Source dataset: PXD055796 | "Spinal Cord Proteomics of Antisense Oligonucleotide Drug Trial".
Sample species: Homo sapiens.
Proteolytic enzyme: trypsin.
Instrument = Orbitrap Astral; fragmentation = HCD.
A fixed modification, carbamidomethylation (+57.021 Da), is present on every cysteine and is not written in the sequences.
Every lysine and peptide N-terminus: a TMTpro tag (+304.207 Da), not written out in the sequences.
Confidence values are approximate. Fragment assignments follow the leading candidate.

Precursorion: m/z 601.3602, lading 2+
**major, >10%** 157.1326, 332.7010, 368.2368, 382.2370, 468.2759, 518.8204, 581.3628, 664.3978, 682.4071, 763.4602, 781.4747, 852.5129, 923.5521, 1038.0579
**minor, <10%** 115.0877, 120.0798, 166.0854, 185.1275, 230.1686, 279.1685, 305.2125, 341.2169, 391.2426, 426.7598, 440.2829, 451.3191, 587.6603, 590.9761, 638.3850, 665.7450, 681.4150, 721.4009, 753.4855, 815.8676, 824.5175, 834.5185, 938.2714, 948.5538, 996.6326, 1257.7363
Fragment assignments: {"F immonium": 120.0798, "int AI-CO": 157.1326, "y1": 166.0854, "int AI": 185.1275, "y2": 279.1685, "cleaved tag": 305.2125, "a1": 440.2829, "b1": 468.2759, "b2": 581.3628, "b3-H2O": 664.3978, "b3": 682.4071, "a4": 753.4855, "b4-H2O": 763.4602, "b4": 781.4747, "a5": 824.5175, "b5": 852.5129, "b6": 923.5521}
Match: YLTVAAIF (99%)
Molecular formula: C53[13C]7H93N9[15N]2O14
Theoretical neutral mass: 1200.7079 Da
Mass error: -1.7 ppm
Measured neutral mass: 1200.706 Da
Residues the ladder does not order: none